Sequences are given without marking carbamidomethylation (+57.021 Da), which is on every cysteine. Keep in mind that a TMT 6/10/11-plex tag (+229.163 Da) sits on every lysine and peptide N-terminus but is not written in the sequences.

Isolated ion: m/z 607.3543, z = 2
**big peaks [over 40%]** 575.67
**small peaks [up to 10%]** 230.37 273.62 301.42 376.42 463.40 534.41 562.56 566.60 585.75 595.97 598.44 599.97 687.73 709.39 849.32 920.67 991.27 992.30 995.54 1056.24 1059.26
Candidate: AGM(ox)FVSK
How sure: strong, 90%
Next best: n/a
Modifications: oxidation on M3; Elemental formula: C49[13C]8H94N10[15N]2O14S; Monoisotopic mass: 1212.6942 Da; Mass error: -0.1 ppm; Share of listed intensity explained: 5%; Backbone bonds with an ion: 2 of 6; Organism: Homo sapiens; Neutral mass: 1212.694 Da
Fragment ions: 376.42 -> y1; 562.56 -> y3; 598.44 -> precursor-H2O++

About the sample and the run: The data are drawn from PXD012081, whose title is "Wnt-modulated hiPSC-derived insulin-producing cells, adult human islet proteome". The origin of the sample is Homo sapiens. Sample details: run type: fraction series; material: hiPSC-derived pancreatic endocrine cells and adult pancreatic islets (mixed in TMT pool); extract: basic pH reversed-phase peptide fraction. Proteins were proteolysed with trypsin. Fragmentation was carried out by CID, with Orbitrap Fusion as the instrument. Fragment m/z values are accurate only to about 0.5.